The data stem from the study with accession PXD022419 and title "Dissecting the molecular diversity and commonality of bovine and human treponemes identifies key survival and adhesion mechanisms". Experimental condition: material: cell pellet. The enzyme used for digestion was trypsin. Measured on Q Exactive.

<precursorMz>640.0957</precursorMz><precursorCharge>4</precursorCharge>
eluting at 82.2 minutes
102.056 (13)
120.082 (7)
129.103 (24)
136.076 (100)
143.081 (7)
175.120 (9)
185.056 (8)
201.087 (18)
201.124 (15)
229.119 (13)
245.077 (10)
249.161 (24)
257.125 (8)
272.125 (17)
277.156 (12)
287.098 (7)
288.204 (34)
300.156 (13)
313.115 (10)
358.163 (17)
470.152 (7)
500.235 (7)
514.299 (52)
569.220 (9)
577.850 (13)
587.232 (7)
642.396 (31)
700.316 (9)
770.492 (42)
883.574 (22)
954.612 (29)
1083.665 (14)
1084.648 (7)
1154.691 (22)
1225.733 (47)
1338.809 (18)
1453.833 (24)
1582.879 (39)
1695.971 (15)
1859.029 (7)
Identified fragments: y1+ +R 175.120 | y2+ +I 288.204 | y4+ +PE 514.299 | y5+ +K 642.396 | y6+ +K 770.492 | y7+ +I 883.574 | y8+ +A 954.612 | y9+ +E 1083.665 | y10+ +A 1154.691 | y10++ 577.850 | y11+ +A 1225.733 | y12+ +L 1338.809 | y13+ +D 1453.833 | y14+ +E 1582.879 | y15+ +L 1695.971 | y16+ +Y 1859.029 | b3+ +DNG 287.098 | b5-NH3+ 470.152 | b6-NH3+ 569.220 | internal AA 143.081 | internal AE 201.087 | internal EV-CO 201.124 | internal EV 229.119 | internal ED 245.077 | internal LY-CO 249.161 | internal AAE 272.125 | internal LY 277.156 | internal AEV 300.156 | internal LED 358.163 | Imm-E 102.056 | Imm-Y 136.076
Top hit: DNGAEVLYLEDLAAEAIKKPEIR
Probability: 99%
Alternatives: nothing close
Monoisotopic mass: 2556.3435 Da
Mass error: +4.0 ppm
Precursor neutral mass: 2556.354 Da
Order not shown by the fragments: D1-G3, A4-L7, P20-E21